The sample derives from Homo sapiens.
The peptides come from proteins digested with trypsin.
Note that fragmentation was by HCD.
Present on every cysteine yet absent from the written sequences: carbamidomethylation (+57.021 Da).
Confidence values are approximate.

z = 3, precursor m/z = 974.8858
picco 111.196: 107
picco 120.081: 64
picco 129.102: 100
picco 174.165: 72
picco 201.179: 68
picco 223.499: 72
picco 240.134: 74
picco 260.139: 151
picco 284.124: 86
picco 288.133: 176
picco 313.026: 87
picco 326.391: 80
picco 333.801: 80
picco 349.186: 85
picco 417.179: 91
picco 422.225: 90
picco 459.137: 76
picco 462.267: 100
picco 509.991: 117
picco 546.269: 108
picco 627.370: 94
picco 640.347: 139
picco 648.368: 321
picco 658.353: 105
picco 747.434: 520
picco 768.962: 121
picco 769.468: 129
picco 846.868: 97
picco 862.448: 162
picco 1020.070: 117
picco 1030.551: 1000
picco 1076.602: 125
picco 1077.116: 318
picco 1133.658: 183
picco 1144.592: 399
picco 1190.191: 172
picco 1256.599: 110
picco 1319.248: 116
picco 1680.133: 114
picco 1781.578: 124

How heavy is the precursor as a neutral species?
Applying (m/z − 1.00728) × 3 yields 2921.636 Da.

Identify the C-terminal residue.
R, that is, arginine.

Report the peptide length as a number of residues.
Number of residues: 27.

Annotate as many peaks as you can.
y(3) 349.186, y(4) 462.267, y(6) 648.368, y(7) 747.434, y(8) 862.448, y(10) 1030.551, y(11) 1144.592, y(20)++ 1020.070, y(21)++ 1076.602, b(2) 288.133, b(3) 417.179, b(5) 658.353, b(11)++ 627.370, b(14)++ 768.962, y(12)-NH3 1256.599, b(5)-H2O 640.347, a(2) 260.139, internal-PAD 284.124, b(14)++ isotope 769.468

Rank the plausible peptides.
TWEKLLLAARAIVAIENPADVSVISSR
Probability: 99%
Alternative assignments: none

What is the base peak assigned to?
m/z 1030.551 is y(10): the last 10 residues (PADVSVISSR), charge 1+.